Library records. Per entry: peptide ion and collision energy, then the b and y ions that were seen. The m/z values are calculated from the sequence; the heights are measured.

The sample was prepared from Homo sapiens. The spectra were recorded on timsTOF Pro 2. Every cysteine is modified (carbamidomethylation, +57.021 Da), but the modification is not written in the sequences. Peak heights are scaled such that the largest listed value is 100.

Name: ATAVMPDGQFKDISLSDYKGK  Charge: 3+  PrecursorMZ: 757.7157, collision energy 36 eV
mz 1400.742 intens 1.0 (y12)
mz 1374.672 intens 0.9 (b13)
mz 1261.588 intens 0.7 (b12)
mz 1253.674 intens 2.0 (y11)
mz 1146.561 intens 1.4 (b11)
mz 1125.579 intens 4.2 (y10)
mz 1100.551 intens 5.5 (y20²⁺)
mz 1050.027 intens 21.6 (y19²⁺)
mz 1034.506 intens 0.8 (b19²⁺)
mz 1018.466 intens 1.8 (b10)
mz 1014.509 intens 19.6 (y18²⁺)
mz 1010.552 intens 2.8 (y9)
mz 970.459 intens 1.9 (b18²⁺)
mz 964.975 intens 45.0 (y17²⁺)
mz 899.455 intens 100.0 (y16²⁺)
mz 897.468 intens 8.4 (y8)
mz 888.927 intens 1.6 (b17²⁺)
mz 871.398 intens 0.8 (b9)
mz 850.928 intens 4.3 (y15²⁺)
mz 810.436 intens 4.5 (y7)
mz 793.415 intens 6.8 (y14²⁺)
mz 764.904 intens 1.4 (y13²⁺)
mz 743.339 intens 1.3 (b8)
mz 731.356 intens 7.7 (b14²⁺)
mz 700.875 intens 2.0 (y12²⁺)
mz 697.352 intens 6.2 (y6)
mz 687.840 intens 1.3 (b13²⁺)
mz 686.318 intens 1.6 (b7)
mz 631.298 intens 2.5 (b12²⁺)
mz 627.340 intens 2.4 (y11²⁺)
mz 610.320 intens 3.4 (y5)
mz 571.291 intens 2.3 (b6)
mz 505.779 intens 2.6 (y9²⁺)
mz 495.293 intens 8.8 (y4)
mz 474.238 intens 14.1 (b5)
mz 449.237 intens 2.7 (y8²⁺)
mz 405.721 intens 6.0 (y7²⁺)
mz 349.179 intens 3.1 (y6²⁺)
mz 343.198 intens 16.3 (b4)
mz 332.229 intens 6.0 (y3)
mz 244.129 intens 3.7 (b3)

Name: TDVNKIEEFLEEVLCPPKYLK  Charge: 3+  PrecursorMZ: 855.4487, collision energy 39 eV
mz 1659.848 intens 45.8 (b14)
mz 1546.764 intens 42.5 (b13)
mz 1447.695 intens 29.1 (b12)
mz 1375.729 intens 31.3 (y11)
mz 1318.652 intens 24.6 (b11)
mz 1246.686 intens 37.4 (y10)
mz 1232.146 intens 48.0 (y20²⁺)
mz 1209.617 intens 30.2 (b20²⁺)
mz 1189.610 intens 26.8 (b10)
mz 1174.632 intens 60.9 (y19²⁺)
mz 1153.075 intens 46.9 (b19²⁺)
mz 1125.098 intens 35.2 (y18²⁺)
mz 1117.644 intens 32.4 (y9)
mz 1076.526 intens 50.3 (b9)
mz 1068.077 intens 39.1 (y17²⁺)
mz 1018.575 intens 52.0 (y8)
mz 1004.029 intens 54.7 (y16²⁺)
mz 947.487 intens 83.8 (y15²⁺)
mz 905.491 intens 67.6 (y7)
mz 882.966 intens 60.4 (y14²⁺)
mz 800.415 intens 24.6 (b7)
mz 773.885 intens 100.0 (b13²⁺)
mz 745.461 intens 79.3 (y6)
mz 688.368 intens 43.0 (y11²⁺)
mz 671.372 intens 29.1 (b6)
mz 659.830 intens 41.9 (b11²⁺)
mz 648.408 intens 47.5 (y5)
mz 623.847 intens 40.8 (y10²⁺)
mz 595.309 intens 68.7 (b10²⁺)
mz 559.326 intens 60.9 (y9²⁺)
mz 430.193 intens 67.6 (b4)
mz 316.150 intens 46.9 (b3)

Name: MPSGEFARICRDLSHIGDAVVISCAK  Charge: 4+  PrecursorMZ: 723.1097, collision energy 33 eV
mz 1213.109 intens 20.0 (b22²⁺)
mz 1156.567 intens 44.1 (b21²⁺)
mz 1132.603 intens 26.5 (y11)
mz 1107.033 intens 44.9 (b20²⁺)
mz 1085.565 intens 4.5 (y19²⁺)
mz 1057.499 intens 27.3 (b19²⁺)
mz 1021.980 intens 38.4 (b18²⁺)
mz 1019.519 intens 50.2 (y10)
mz 1007.514 intens 35.1 (y18²⁺)
mz 962.498 intens 24.1 (y9)
mz 879.414 intens 38.8 (b15²⁺)
mz 876.403 intens 31.0 (b8)
mz 870.957 intens 49.8 (y16²⁺)
mz 847.471 intens 36.7 (y8)
mz 810.885 intens 32.3 (b14²⁺)
mz 792.906 intens 47.8 (y15²⁺)
mz 776.433 intens 86.5 (y7)
mz 720.302 intens 27.3 (b7)
mz 677.365 intens 80.8 (y6)
mz 653.313 intens 46.9 (b11²⁺)
mz 578.297 intens 100.0 (y5)
mz 566.805 intens 58.3 (y11²⁺)
mz 502.197 intens 38.8 (b5)
mz 495.247 intens 31.8 (b9²⁺)
mz 465.213 intens 34.7 (y4)
mz 388.720 intens 58.3 (y7²⁺)
mz 378.181 intens 24.5 (y3)
mz 316.133 intens 44.9 (b3)

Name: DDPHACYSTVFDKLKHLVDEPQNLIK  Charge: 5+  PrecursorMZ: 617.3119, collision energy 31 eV
mz 1305.716 intens 52.2 (y11)
mz 1168.657 intens 13.2 (y10)
mz 1055.573 intens 43.4 (y9)
mz 1047.384 intens 27.1 (b9)
mz 1018.581 intens 56.0 (y17²⁺)
mz 969.046 intens 59.8 (y16²⁺)
mz 956.505 intens 15.1 (y8)
mz 859.304 intens 56.0 (b7)
mz 841.478 intens 45.9 (y7)
mz 773.951 intens 22.6 (y13²⁺)
mz 717.409 intens 100.0 (y12²⁺)
mz 712.435 intens 69.8 (y6)
mz 696.241 intens 45.9 (b6)
mz 653.362 intens 85.5 (y11²⁺)
mz 615.382 intens 65.4 (y5)
mz 487.324 intens 74.2 (y4)
mz 465.173 intens 6.3 (b4)
mz 373.281 intens 50.9 (y3)
mz 356.721 intens 91.8 (y6²⁺)